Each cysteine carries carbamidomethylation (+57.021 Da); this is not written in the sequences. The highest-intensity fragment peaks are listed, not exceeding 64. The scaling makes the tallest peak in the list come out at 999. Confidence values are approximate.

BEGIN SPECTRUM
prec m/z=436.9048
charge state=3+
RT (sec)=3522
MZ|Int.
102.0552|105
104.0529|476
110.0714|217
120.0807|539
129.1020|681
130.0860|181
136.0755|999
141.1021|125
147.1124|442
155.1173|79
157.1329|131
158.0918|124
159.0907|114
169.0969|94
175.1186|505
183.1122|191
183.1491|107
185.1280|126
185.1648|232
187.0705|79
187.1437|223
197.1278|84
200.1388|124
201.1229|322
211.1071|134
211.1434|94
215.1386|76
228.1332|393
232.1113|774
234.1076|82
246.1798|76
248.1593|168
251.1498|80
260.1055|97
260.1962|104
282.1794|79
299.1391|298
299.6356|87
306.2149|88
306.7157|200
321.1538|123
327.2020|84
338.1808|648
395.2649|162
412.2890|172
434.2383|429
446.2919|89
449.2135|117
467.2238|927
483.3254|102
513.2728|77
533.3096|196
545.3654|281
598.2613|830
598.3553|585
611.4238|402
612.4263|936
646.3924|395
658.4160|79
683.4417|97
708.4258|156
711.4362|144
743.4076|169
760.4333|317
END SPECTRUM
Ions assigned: [(175.1186, "y1 +R"), (338.1808, "y2 +Y"), (467.2238, "y3 +E"), (598.2613, "y4 +M"), (299.6356, "y4^2"), (449.2135, "y7^2 +ADL"), (412.2890, "b4"), (483.3254, "b5 +A"), (598.3553, "b6 +D"), (711.4362, "b7 +L"), (158.0918, "y1-NH3"), (321.1538, "y2-NH3"), (211.1434, "b2-NH3"), (282.1794, "b3-NH3"), (141.1021, "b3-H2O^2"), (395.2649, "b4-NH3"), (683.4417, "a7"), (102.0552, "immonium E"), (104.0529, "immonium M"), (136.0755, "immonium Y")]
Assignment: KVAIADLMEYR (0.99)
PTMs: none; Precursor error: +1.4 ppm; Share of listed intensity explained: 39%; Bond coverage: 7 of 10; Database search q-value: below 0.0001

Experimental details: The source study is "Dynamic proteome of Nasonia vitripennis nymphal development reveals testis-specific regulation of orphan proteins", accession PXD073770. Sample from Nasonia vitripennis. The protease used was trypsin. Instrument of acquisition: Q Exactive HF.